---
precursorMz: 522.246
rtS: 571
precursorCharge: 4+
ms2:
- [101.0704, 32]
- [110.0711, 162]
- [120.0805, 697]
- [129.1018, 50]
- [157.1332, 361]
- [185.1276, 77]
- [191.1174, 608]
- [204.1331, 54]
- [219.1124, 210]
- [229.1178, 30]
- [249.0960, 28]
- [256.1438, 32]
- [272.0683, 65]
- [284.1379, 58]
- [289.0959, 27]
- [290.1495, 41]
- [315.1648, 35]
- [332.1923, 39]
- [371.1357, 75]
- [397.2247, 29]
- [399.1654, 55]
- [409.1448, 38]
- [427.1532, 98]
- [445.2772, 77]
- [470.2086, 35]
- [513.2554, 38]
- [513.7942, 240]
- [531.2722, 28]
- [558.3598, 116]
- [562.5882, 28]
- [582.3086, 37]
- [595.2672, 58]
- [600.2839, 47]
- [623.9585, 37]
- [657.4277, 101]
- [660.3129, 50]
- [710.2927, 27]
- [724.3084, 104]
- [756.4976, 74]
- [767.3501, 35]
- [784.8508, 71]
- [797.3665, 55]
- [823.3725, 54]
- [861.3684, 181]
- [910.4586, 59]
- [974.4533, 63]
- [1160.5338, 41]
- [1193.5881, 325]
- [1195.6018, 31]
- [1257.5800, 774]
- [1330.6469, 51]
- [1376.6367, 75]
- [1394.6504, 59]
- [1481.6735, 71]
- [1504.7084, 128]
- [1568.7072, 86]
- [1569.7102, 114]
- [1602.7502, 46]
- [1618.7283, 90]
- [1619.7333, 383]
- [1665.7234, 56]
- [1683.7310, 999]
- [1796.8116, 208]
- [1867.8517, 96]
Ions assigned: 110.0711: immonium H, 120.0805: immonium F, 157.1332: internal-AI-CO, 185.1276: internal-AI, 191.1174: a(2), 219.1124: b(2), 229.1178: internal-ID, 256.1438: internal-PW-CO, 284.1379: internal-PW, 290.1495: b(3), 397.2247: internal-PWL, 427.1532: internal-DSSH, 531.2722: y(4)-CH4SO, 595.2672: y(4), 660.3129: y(5)-CH4SO, 724.3084: y(5), 784.8508: y(12)(2+), 797.3665: y(6)-CH4SO, 861.3684: y(6), 910.4586: y(7)-CH4SO, 974.4533: y(7), 1160.5338: y(8), 1193.5881: y(9)-CH4SO, 1257.5800: y(9), 1330.6469: y(10)-CH4SO, 1376.6367: y(10)-H2O, 1394.6504: y(10), 1481.6735: y(11), 1504.7084: y(12)-CH4SO, 1568.7072: y(12), 1569.7102: y(12) M+1, 1619.7333: y(13)-CH4SO, 1665.7234: y(13)-H2O, 1683.7310: y(13), 1796.8116: y(14), 1867.8517: y(15)
Possible peptides:
* AFAIDSSHPWLHEC(+57.02)M(+15.99)IR 99%
Modified residues: carbamidomethylation on C14 and oxidation on M15
Chemical formula: C92H136N26O26S2
Calculated mass: 2084.9561 Da
Explained intensity: 80%
Backbone bonds with an ion: 12 of 16
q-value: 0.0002

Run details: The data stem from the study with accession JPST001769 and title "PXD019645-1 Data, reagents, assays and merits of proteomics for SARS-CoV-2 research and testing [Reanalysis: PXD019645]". Cleaved with trypsin. Data acquired on Orbitrap Fusion Lumos.